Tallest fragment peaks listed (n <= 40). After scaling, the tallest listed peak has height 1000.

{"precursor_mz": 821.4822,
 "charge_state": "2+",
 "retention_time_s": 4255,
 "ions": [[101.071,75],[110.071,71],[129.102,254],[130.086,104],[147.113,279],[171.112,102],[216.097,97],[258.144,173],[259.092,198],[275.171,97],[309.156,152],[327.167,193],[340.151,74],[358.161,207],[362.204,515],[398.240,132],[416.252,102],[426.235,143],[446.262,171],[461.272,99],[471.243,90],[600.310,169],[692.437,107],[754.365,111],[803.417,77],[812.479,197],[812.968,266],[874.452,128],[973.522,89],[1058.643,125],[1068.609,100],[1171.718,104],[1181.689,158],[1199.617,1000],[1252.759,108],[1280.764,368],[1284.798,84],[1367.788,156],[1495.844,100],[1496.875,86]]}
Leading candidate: EEVLILRSQLVSQK
Match probability: 0.99
Other contenders: -
Modifications: none
Molecular formula: C72H128N20O23
Cleavages seen: 8 of 13
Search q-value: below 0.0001
Protein match: Unconventional myosin-Va (Myo5a, Q99104)
Position in protein: 1264-1277
Taxon: Mus musculus
Observed mass: 1640.950 Da
Stretches of unproven order: I5-Q9
Explained peaks: [(362.204, "y3"), (1280.764, "b11"), (147.113, "y1"), (812.968, "precursor-NH3++"), (129.102, "y1-H2O"), (358.161, "b3"), (259.092, "b2"), (812.479, "precursor-H2O++"), (258.144, "y2-NH3"), (1181.689, "b10"), (1367.788, "b12"), (1252.759, "a11"), (692.437, "y12++"), (130.086, "y1-NH3"), (1171.718, "y10"), (1068.609, "b9"), (1495.844, "b13"), (461.272, "y4"), (216.097, "int SQ"), (275.171, "y2"), (471.243, "b4"), (1284.798, "y11"), (101.071, "Imm-Q"), (340.151, "b3-H2O")]
Probably co-isolated: GLSSVPEVAEVEPTTK, charge 2, m/z 821.93; its peaks: b2 171.112, y4 446.262, y7 803.417, y8 874.452, y9 973.522, y11 1199.617

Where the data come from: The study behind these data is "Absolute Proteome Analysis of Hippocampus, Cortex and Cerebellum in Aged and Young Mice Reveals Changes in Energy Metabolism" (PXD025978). The analysed material came from Mus musculus. The sample: strain: C57BL/10J; extract: SDS lysate, MED FASP LysC and trypsin digest. Enzyme: trypsin. The instrument was Q Exactive HF, and the fragmentation method was HCD.